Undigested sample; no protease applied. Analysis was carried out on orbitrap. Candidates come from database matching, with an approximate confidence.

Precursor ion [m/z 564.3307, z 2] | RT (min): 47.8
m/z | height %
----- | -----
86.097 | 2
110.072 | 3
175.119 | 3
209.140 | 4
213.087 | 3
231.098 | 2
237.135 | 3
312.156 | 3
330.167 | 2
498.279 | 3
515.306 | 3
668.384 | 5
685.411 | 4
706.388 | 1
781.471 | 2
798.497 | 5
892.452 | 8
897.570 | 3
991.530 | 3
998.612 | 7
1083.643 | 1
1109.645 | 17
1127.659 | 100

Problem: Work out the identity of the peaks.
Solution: y1 = 175.12; y4 = 515.31; y6 = 685.41; y7 = 798.50; y8 = 897.57; y9 = 998.61; b2 = 231.10; b3 = 330.17; y4-NH3 = 498.28; y6-NH3 = 668.38; y7-NH3 = 781.47; b2-H2O = 213.09; b3-H2O = 312.16; prec = 1127.66; Imm-L/I = 86.10

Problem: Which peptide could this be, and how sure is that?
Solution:
  ETVLGIPRSR | 99%

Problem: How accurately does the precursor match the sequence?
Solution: Using the theoretical m/z of 564.3302, one obtains an error of +0.9 ppm.

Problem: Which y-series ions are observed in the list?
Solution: y1, y4, y6, y7, y8 and y9.

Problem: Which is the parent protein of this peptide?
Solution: TRPM8 channel-associated factor 1 (TCAF1, Q9Y4C2), residues 788 to 797.

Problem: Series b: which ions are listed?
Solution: b2 and b3.